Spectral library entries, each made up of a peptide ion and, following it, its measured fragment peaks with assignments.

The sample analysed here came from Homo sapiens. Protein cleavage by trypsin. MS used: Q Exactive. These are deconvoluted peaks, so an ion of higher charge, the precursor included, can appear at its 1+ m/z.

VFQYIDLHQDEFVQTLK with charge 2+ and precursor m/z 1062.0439
147.1124;34 (y1)
159.9912;4
187.1442;4 (internal TL-CO)
212.1025;15 (internal QT-H2O)
213.1591;3
215.1376;5 (internal TL)
219.1488;41 (a2)
226.1180;4
228.1340;3 (internal VQ)
230.1142;5 (internal QT)
242.1871;3 (y2-H2O)
244.1671;4
247.1436;41 (b2)
260.1966;27 (y2)
264.1341;10 (internal QY-CO)
276.1338;32 (internal FQ)
292.1283;15 (internal QY)
311.1703;4
312.1550;4
346.1244;5
361.2441;32 (y3)
375.2016;100 (b3)
392.1851;3
439.1971;10 (internal FQY)
454.2704;3
471.2913;10 (y4-H2O)
472.2789;11 (y4-NH3)
489.3027;23 (y4)
510.2703;5 (a4)
520.2401;4 (internal QYID)
538.2644;26 (b4)
588.2919;6
588.3732;15 (y5)
589.2994;20
633.2529;4
651.3541;4 (b5)
657.2698;4
735.4299;4 (y6)
738.3068;6
746.3383;3
756.3290;3
766.3744;6 (b6)
864.4791;6 (y7)
879.4684;4 (b7)
885.3820;3
979.5051;17 (y8)
984.4352;3
998.4557;4
1016.5219;3 (b8)
1044.4919;3
1107.5571;18 (y9)
1144.5847;5 (b9)
1244.6366;28 (y10)
1245.6234;10
1357.7112;18 (y11)
1388.6638;14 (b11)
1389.6494;12
1472.7351;35 (y12)
1535.7052;20 (b12)
1585.8191;4 (y13)
1586.8082;5
1634.7974;11 (b13)
1748.8721;10 (y14)
1762.8323;4 (b14)
How sure: 0.99

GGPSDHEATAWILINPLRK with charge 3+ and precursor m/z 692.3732
143.1175;4
147.1124;7 (y1)
155.0700;27
155.0813;3 (internal GP)
159.0915;67 (immonium W)
159.8971;3
171.1118;4
173.0806;7
175.1185;3
177.1125;6
187.0862;7
193.0972;7
199.1088;3
199.1807;15 (internal IL-CO)
219.1121;4
227.1029;12
227.1751;8 (internal IL)
228.1340;3 (internal IN)
242.1487;12
246.1807;8
258.1243;3 (internal AW)
272.1759;7
314.1996;4 (y5^2+)
318.1814;3
341.2179;3 (internal LIN)
385.2553;7
389.2183;6
416.2882;10
427.2832;9 (y7^2+)
496.3236;4 (y4-NH3)
499.2976;9
513.3505;57 (y4)
551.2222;3 (b6)
586.3905;18
593.2932;3
607.2543;14
610.3694;3 (y5-NH3)
611.7780;7 (b12^2+)
612.2912;4
612.3854;10 (y10^2+)
627.3937;76 (y5)
660.3096;3
701.3677;3
725.4702;7
733.4598;28
740.4782;73 (y6)
751.2998;9 (b8)
809.4540;3
836.5399;3 (y7-NH3)
852.3473;7 (b9)
853.5622;83 (y7)
905.3745;11 (b10-H2O)
923.3837;48 (b10)
954.5482;3
966.6439;22 (y8)
1025.5927;3
1081.4685;23 (a11)
1091.4500;8 (b11-H2O)
1109.4625;100 (b11)
1143.5487;4
1222.5453;24 (b12)
1335.6316;8 (b13)
1383.6492;52
2075.0930;14 (precursor)
How sure: 0.99

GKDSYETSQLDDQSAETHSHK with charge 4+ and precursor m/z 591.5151
171.0759;12 (internal TS-H2O)
178.0529;10
186.1233;24 (b2)
189.0870;8 (internal TS)
197.1286;12
198.0873;9 (internal SQ-H2O)
201.1232;7 (internal LD-CO)
203.0659;9 (internal DS)
213.0871;7
214.1553;10
216.0976;37 (internal SQ)
223.1082;9
225.0979;11 (internal HS)
229.1176;10 (internal LD)
231.0613;11 (internal DD)
244.0923;12 (internal DQ)
248.0874;8
262.1288;14
266.1610;11 (y2-H2O)
284.1723;15 (y2)
293.1135;9 (internal YE)
301.1504;11 (b3)
344.1448;9 (internal LDD)
348.1191;8
353.1934;7 (y3-H2O)
359.1190;12 (internal DDQ)
371.2034;27 (y3)
388.1816;7 (b4)
416.6778;11
454.1936;7
503.7392;8 (y9-H2O^2+)
508.2641;18 (y4)
523.2502;8 (a5)
551.2464;22 (b5)
561.7457;8 (y10-NH3^2+)
609.3124;35 (y5)
618.7677;11 (y11-H2O^2+)
652.2781;9
662.2773;17 (b6-H2O)
680.2903;29 (b6)
731.3220;7
738.3533;23 (y6)
739.3447;16 (y13-H2O^2+)
740.8283;7
763.3231;16 (b7-H2O)
781.3362;18 (b7)
809.3889;44 (y7)
850.3603;16 (b8-H2O)
878.4083;8 (y8-H2O)
896.4216;78 (y8)
989.4477;12
996.4335;14 (b9)
1007.4540;47 (y9-NH3)
1024.4802;28 (y9)
1139.5110;41 (y10)
1237.5117;21 (y11-NH3)
1254.5333;100 (y11)
1349.6000;17 (y12-H2O)
1367.6135;85 (y12)
1477.6649;8 (y13-H2O)
1478.6636;38 (y13-NH3)
1529.6550;11
1582.7122;11 (y14)
2363.0396;47 (precursor)
How sure: 0.99

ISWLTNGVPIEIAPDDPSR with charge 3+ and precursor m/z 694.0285
156.6155;4
159.0918;8 (immonium W)
159.5660;8
171.1494;10
172.9820;4
175.1181;5 (y1)
177.5257;4
183.1492;30 (internal PI-CO)
195.2426;5
201.1241;6 (b2)
211.1438;10 (internal PI)
248.5611;5
340.1873;46 (internal PIE)
343.6593;21 (y6^2+)
344.1544;6
353.6603;5
359.2035;81 (y3)
369.1922;7 (b3-H2O)
374.3885;5
387.2001;6 (b3)
474.2295;11 (y4)
605.0926;5
639.5634;5
686.3102;100 (y6)
757.3507;28 (y7)
772.3945;6 (b7)
854.4402;7 (b8-NH3)
870.4320;20 (y8)
871.4559;8 (b8)
999.4797;11 (y9)
1109.9006;5
1209.5933;17 (y11)
How sure: 0.99

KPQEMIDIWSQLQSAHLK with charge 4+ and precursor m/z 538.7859
155.0707;19
159.0914;100 (immonium W)
159.8043;6
169.0975;3 (b3-NH3^2+)
170.0597;11
173.1292;3
175.1194;5
185.1645;13
186.1233;6
187.1074;4
197.1276;7
201.1238;38 (internal ID-CO)
213.1590;4
216.0969;22 (internal SQ)
225.1249;4
226.1179;7 (internal PQ)
226.1546;14 (b2)
228.1336;4
229.1177;16 (internal ID)
237.1325;4
249.1594;5
251.1027;13
251.1505;5 (internal HL)
260.1967;11 (y2)
287.1748;4
296.1357;4 (internal SAH)
299.0612;6
300.0618;15
300.1700;4 (internal IW)
301.0582;33
336.2021;4 (b3-H2O)
354.2128;4 (b3)
355.1602;12 (internal PQE)
384.1679;5
397.2525;19 (y3)
417.0349;4
418.0347;16
450.2397;3
468.2912;5 (y4)
483.2545;23 (b4)
486.2001;6 (internal PQEM)
514.3659;3
515.2569;4 (internal IWSQ)
555.3248;24 (y5)
567.3609;4
590.0501;4
596.2877;8 (b5-H2O)
613.4365;5
614.2960;56 (b5)
666.3558;6 (y6-NH3)
683.3857;11 (y6)
684.3711;3
687.6378;4
727.3804;7 (b6)
786.4864;4
796.4659;25 (y7)
799.5399;13
842.4062;44 (b7)
907.4962;5 (y8-NH3)
924.5199;4 (y8)
956.4880;4
1011.5601;26 (y9)
1258.7952;4
2151.1128;21
How sure: 0.99